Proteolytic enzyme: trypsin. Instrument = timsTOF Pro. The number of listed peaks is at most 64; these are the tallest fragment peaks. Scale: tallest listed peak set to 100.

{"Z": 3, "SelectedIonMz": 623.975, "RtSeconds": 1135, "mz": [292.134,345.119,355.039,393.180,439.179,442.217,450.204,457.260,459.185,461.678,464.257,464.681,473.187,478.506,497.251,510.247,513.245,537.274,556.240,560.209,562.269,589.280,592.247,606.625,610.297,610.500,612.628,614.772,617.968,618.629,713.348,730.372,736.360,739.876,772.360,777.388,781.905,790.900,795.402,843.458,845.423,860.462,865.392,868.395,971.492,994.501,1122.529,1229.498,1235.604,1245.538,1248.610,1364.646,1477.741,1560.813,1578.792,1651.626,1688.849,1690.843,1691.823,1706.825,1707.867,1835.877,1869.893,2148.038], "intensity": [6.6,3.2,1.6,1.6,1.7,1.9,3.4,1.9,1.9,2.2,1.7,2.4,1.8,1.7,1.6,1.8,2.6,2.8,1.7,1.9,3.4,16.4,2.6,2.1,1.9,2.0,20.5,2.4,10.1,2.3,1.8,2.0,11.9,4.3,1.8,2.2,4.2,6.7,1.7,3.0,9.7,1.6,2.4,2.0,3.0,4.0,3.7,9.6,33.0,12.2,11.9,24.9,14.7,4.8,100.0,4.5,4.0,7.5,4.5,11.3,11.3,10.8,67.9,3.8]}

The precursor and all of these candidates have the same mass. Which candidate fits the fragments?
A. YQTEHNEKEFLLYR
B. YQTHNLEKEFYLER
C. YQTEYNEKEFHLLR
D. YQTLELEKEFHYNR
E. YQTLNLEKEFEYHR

D: YQTLELEKEFHYNR.

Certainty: 99%
Ions assigned: b(2) at 292.134, b(3) at 393.180, y(7)^2+ at 497.251, y(4) at 589.280, prec-H2O^3+ at 617.968, b(6)-H2O at 730.372, y(5) at 736.360, y(13)-NH3^2+ at 845.423, y(6) at 865.392, y(8) at 1122.529, y(9) at 1235.604, y(10) at 1364.646, y(11) at 1477.741, y(12) at 1578.792, y(13)-H2O at 1688.849, y(13) at 1706.825